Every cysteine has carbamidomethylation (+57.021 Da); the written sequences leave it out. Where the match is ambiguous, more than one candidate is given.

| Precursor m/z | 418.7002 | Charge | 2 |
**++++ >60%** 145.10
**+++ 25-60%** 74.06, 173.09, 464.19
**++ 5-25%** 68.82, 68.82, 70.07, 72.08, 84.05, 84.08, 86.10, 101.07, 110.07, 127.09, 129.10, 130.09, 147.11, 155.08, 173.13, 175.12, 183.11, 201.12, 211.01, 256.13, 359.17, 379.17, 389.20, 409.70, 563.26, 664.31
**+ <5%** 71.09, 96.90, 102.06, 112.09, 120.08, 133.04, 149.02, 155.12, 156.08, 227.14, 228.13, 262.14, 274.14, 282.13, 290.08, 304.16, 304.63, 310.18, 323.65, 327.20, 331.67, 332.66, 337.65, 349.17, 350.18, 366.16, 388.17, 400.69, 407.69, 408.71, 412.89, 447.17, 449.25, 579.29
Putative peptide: TATVCER (confidence 99%)
Molecular formula: C32H57N11O13S
Calculated mass: 835.3858 Da
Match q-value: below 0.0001
Protein match: Stromal cell-derived factor 2 (Sdf2, Q9DCT5)
Position in protein: 76-82
Protein's organism: Mus musculus
Measured neutral mass: 835.386 Da
Order not fixed by the main ion series: T1-A2
Fragment matches:
145.10  a2
173.09  b2
464.19  y3
74.06  a1
664.31  y5
173.13  TV-CO internal
563.26  y4
359.17  y6-H2O^2+
175.12  y1
84.05  E-H2O immonium
409.70  precursor-H2O^2+
155.08  b2-H2O
256.13  b3-H2O
72.08  V immonium
201.12  TV internal
183.11  TV-H2O internal
323.65  y5-H2O^2+
304.16  y2
274.14  b3
447.17  y3-NH3
282.13  y4^2+
332.66  y5^2+
102.06  E immonium
112.09  R-NH3 immonium
290.08  CE internal
133.04  C(cam) immonium

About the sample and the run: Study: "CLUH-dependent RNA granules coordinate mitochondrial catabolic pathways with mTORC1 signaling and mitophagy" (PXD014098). The sample was sourced from Mus musculus. The sample: material: primary hepatocytes; genotype: liver-specific Cluh knockout. The proteins had been digested by trypsin. For these measurements the instrument was Q Exactive and fragmentation was done by HCD.